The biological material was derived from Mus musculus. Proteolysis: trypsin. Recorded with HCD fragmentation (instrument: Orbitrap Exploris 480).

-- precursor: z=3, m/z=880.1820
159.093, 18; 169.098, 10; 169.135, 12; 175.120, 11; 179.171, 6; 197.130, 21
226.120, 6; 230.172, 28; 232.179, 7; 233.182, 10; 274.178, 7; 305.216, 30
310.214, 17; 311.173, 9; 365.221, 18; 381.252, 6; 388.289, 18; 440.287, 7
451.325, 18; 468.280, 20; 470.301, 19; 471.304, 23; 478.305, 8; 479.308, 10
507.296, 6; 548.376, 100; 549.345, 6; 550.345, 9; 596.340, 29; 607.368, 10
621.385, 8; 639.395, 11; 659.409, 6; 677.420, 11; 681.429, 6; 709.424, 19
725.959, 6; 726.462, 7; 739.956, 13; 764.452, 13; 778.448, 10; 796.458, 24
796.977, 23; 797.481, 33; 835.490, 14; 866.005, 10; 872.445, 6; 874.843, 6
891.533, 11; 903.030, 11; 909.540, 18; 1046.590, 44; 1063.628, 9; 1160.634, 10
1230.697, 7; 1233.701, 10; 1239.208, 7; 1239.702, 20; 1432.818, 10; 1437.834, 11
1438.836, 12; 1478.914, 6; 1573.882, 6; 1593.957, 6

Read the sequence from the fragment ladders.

The uncharged mass of the precursor at m/z 880.1820 (3+) is 2637.524 Da.

y series (read from the C-terminus; start 19.018, water plus a proton):
y1 451.325: +432.307 = K(+304.21)
y2 548.376: +97.051 = P
y3 677.420: +129.044 = E
y4 764.452: +87.032 = S
y5 835.490: +71.038 = A
y ion 1160.634: +325.144 = a gap of unknown composition
Delta mass, final y ion to intact peptide (MH+): 1477.90 = a gap of unknown composition

From the N-terminus, the b series, with one proton (1.007) as its origin:
b1 468.280: +467.273 = Y with the terminal +304.21
b2 596.340: +128.060 = Q
b3 709.424: +113.084 = L/I
b4 796.458: +87.034 = S
b5 909.540: +113.082 = L/I
b7 1478.914: +569.374 = a gap that fits H + K(+304.21) (order open)

These steps get as far as [+304.2071]-YQLSL<569.374><325.144>ASEPK[+304.2071], leaving the gaps open. Each L may be isoleucine.

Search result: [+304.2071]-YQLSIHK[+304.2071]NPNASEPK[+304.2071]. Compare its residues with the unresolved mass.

Gap 569.374 -> HK[+304.2071] (569.361)
Gap 325.144 -> NPN (325.139)
Whole peptide: calculated 2637.506 Da, measured 2637.524.

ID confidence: confident
Explained peaks: 305.216 -> cleaved tag | 440.287 -> a1 | 451.325 -> y1 | 468.280 -> b1 | 548.376 -> y2 | 596.340 -> b2 | 659.409 -> y3-18 | 677.420 -> y3 | 681.429 -> a3 | 709.424 -> b3 | 739.956 -> b7^2 | 764.452 -> y4 | 778.448 -> b4-18 | 796.458 -> b4 | 796.977 -> b8^2 | 797.481 -> b8^2+i | 835.490 -> y5 | 891.533 -> b5-18 | 909.540 -> b5 | 1160.634 -> y8 | 1478.914 -> b7